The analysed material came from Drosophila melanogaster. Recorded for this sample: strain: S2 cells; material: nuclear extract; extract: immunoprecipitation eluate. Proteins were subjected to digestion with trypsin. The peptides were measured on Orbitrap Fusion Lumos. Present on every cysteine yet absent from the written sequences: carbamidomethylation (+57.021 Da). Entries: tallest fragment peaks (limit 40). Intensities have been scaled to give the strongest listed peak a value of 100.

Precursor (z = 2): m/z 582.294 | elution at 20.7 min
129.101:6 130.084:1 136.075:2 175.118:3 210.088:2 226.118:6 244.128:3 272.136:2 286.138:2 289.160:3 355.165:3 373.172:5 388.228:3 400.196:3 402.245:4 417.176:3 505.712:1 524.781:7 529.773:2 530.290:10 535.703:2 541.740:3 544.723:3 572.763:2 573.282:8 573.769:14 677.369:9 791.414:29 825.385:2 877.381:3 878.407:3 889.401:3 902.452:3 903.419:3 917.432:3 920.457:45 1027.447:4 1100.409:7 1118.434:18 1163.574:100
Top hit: DKENFQNIR - fairly confident, 95%
Mods: none; Chemical formula: C49H78N16O17; Theoretical neutral mass: 1162.5731 Da; Protein match: Sodium/potassium-transporting ATPase subunit beta-1 (nrv1, Q24046); Location: 232-240; Species: Drosophila melanogaster; Measured neutral mass: 1162.573 Da
Assigned peaks: {"175.12": "y1 +R", "402.25": "y3 +NI", "677.37": "y5 +FQ", "791.41": "y6 +N", "920.46": "y7 +E", "524.78": "y8++ +K", "244.13": "b2 +DK", "373.17": "b3 +E", "902.45": "y7-H2O", "903.42": "y7-NH3", "226.12": "b2-H2O", "355.17": "b3-H2O", "573.28": "precursor-H2O++", "1163.57": "precursor"}